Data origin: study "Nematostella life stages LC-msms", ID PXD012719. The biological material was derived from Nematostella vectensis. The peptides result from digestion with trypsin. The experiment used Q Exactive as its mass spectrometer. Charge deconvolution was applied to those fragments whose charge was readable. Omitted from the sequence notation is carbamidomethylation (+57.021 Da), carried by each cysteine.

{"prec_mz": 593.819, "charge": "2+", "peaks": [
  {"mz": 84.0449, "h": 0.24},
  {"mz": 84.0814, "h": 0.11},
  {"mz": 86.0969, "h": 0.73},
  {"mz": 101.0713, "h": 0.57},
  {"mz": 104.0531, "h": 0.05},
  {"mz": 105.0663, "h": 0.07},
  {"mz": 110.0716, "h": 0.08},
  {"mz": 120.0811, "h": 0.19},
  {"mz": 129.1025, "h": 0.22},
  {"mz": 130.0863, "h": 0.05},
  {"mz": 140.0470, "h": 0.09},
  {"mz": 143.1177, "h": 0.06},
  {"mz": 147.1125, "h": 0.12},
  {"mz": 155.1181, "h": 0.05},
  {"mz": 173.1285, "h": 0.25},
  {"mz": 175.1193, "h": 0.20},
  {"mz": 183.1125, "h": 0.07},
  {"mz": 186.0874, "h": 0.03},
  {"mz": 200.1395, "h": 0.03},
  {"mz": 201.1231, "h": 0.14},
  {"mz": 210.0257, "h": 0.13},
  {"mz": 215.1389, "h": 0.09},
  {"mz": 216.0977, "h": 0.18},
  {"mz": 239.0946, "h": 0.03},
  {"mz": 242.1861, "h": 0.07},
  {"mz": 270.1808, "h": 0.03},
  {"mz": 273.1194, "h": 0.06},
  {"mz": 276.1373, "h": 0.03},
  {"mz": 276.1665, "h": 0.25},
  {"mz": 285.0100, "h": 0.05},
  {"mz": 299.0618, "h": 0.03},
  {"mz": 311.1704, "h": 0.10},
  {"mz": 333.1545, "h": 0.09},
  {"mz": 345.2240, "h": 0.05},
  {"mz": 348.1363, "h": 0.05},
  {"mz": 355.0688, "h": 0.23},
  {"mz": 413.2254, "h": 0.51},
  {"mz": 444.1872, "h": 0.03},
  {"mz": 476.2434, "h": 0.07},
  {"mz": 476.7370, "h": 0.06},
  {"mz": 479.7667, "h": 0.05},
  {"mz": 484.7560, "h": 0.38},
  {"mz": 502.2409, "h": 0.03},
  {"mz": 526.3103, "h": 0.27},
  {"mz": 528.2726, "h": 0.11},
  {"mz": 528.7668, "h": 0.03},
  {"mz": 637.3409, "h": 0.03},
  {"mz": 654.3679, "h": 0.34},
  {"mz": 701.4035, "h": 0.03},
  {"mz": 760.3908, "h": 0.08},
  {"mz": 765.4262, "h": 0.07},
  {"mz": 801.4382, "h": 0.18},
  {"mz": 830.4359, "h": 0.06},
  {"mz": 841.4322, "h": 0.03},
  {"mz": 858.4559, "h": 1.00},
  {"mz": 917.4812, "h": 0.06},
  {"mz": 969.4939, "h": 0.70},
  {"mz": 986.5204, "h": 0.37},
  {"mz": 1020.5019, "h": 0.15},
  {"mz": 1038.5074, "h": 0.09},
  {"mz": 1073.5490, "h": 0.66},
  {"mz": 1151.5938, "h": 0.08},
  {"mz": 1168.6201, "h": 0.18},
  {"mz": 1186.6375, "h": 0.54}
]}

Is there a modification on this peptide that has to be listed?
No, none to report.

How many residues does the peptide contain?
Number of residues: 10.

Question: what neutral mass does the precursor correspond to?
(m/z − 1.00728) × 2 = 1185.623 Da.

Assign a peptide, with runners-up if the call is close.
LSQGFQIHTR
Chance of being right: 0.99
Close rivals: nothing close

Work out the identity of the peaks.
| m/z | ion |
|---|---|
| 175.1193 | y(1)+ |
| 276.1665 | y(2)+ |
| 413.2254 | y(3)+ |
| 526.3103 | y(4)+ |
| 654.3679 | y(5)+ |
| 801.4382 | y(6)+ |
| 858.4559 | y(7)+ |
| 986.5204 | y(8)+ |
| 1073.5490 | y(9)+ |
| 201.1231 | b(2)+ |
| 637.3409 | y(5)-NH3+ |
| 841.4322 | y(7)-NH3+ |
| 969.4939 | y(8)-NH3+ |
| 484.7560 | y(8)-H2O++ |
| 528.2726 | y(9)-H2O++ |
| 528.7668 | y(9)-NH3++ |
| 183.1125 | b(2)-H2O+ |
| 311.1704 | b(3)-H2O+ |
| 173.1285 | a(2)+ |
| 1186.6375 | prec+ |
| 186.0874 | int. QG |
| 216.0977 | int. SQ |
| 273.1194 | int. SQG |
| 333.1545 | int. QGF |
| 84.0449 | immonium Q-NH3 |
| 86.0969 | immonium L/I |
| 101.0713 | immonium Q |
| 110.0716 | immonium H |
| 120.0811 | immonium F |

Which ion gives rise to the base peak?
At m/z 858.4559 the ion is y(7)+, which denotes the last 7 residues (GFQIHTR), charge 1+.

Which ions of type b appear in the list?
b2.